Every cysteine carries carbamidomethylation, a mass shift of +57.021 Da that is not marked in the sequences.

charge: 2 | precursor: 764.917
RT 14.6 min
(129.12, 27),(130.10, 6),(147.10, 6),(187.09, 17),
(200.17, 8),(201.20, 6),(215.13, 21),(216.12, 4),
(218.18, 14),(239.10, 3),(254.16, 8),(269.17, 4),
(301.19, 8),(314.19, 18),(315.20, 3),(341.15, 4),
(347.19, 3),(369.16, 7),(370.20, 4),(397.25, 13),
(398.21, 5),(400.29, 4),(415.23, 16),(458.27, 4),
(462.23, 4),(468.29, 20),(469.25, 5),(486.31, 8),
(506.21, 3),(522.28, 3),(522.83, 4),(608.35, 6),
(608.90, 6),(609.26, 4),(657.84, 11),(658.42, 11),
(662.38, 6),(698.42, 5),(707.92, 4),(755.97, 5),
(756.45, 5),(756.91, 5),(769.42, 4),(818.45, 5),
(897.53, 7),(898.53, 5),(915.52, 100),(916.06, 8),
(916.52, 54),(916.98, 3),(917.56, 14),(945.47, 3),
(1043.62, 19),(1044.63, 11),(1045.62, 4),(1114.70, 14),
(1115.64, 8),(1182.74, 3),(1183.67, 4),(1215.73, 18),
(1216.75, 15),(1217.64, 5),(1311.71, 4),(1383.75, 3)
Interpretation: DVVTAKPGVSLDEAK
Match confidence: confident, 99%
Modifications: none
Molecular formula: C66H113N17O24
Calculated monoisotopic mass: 1527.8144 Da
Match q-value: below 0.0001
Organism: Nitrosopumilus maritimus
Residues whose order the peaks leave open: D1-V2, G8-V9, S10-L11
Annotated peaks: y1 (147.10); y2 (218.18); y3 (347.19); y4 (462.23); y6 (662.38); y8 (818.45); y9 (915.52); y10 (1043.62); y10^2 (522.28); y11 (1114.70); y12 (1215.73); y12^2 (608.35); y13^2 (657.84); b2 (215.13); b3 (314.19); b4 (415.23); b5 (486.31); b12 (1182.74); b13 (1311.71); y1-H2O (129.12); y2-H2O (200.17); y9-H2O (897.53); b4-H2O (397.25); b5-H2O (468.29); a2 (187.09); parent-H2O^2 (755.97); b5-H2O 13C (469.25); y10 13C (1044.63); y11 13C (1115.64); y12 13C (1216.75)

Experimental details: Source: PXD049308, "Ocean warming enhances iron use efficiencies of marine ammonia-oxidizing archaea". The biological material was derived from Nitrosopumilus maritimus SCM1. Experimental condition: strain: SCM1; material: whole cells; medium: trace metal clean medium with 1 mM ammonia. Digestion protease: trypsin. The peptides were measured on Orbitrap Fusion. Fragment tolerance: 0.5 m/z.